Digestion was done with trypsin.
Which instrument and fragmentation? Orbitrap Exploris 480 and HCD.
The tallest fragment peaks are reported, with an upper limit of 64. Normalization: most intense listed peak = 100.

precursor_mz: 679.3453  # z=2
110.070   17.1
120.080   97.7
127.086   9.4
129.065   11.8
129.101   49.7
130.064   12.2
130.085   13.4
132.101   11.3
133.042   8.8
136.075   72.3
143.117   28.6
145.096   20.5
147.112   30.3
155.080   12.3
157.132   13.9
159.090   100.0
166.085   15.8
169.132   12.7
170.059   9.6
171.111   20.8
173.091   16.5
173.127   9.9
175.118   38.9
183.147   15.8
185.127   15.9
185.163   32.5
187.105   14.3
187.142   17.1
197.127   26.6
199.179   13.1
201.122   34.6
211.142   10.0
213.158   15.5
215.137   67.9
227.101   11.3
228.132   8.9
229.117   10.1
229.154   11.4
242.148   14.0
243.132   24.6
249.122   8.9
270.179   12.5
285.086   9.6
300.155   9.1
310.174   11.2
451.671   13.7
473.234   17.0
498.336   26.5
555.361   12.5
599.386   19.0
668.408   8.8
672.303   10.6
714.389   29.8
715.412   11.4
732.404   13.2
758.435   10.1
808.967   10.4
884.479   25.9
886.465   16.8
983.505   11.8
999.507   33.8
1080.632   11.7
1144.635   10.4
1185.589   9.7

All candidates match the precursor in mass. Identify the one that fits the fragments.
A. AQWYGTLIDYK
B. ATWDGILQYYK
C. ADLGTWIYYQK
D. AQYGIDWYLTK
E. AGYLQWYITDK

B
Looking at matched b and y ions, we get 2 for A, 7 for B, 3 for C, 1 for D and 2 for E.

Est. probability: 0.99
Annotation:
y1: 147.112
y2: 310.174
y3: 473.234
y7: 884.479
y8: 999.507
y9: 1185.589
b2: 173.091
y1-18: 129.101
y1-17: 130.085
b2-18: 155.080
a2: 145.096
Imm-Y: 136.075
Imm-W: 159.090